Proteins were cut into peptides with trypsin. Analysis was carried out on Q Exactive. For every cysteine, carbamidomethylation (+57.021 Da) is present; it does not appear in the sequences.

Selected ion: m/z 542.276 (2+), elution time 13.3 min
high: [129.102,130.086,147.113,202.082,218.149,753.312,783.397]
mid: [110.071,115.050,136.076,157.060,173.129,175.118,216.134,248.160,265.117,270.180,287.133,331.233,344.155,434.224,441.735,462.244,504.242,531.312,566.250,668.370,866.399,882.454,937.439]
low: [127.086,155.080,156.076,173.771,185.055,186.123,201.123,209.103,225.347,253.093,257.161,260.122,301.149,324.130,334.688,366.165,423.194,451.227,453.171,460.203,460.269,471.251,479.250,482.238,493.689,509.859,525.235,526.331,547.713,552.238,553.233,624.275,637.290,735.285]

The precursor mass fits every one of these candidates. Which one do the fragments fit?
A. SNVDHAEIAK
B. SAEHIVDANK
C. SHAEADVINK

SNVDHAEIAK, candidate A.

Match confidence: 0.99
Identified fragments:
110.071: imm. H
129.102: y1-18
130.086: y1-17
147.113: y1
185.055: b2-17
201.123: y2-17
202.082: b2
209.103: internal-HA
218.149: y2
253.093: internal-DH
301.149: b3
324.130: internal-DHA
331.233: y3
334.688: y6^2
423.194: internal-VDHA
441.735: y8^2
451.227: internal-HAEI
453.171: internal-DHAE
460.269: y4
531.312: y5
553.233: b5
624.275: b6
668.370: y6
753.312: b7
783.397: y7
866.399: b8
882.454: y8
937.439: b9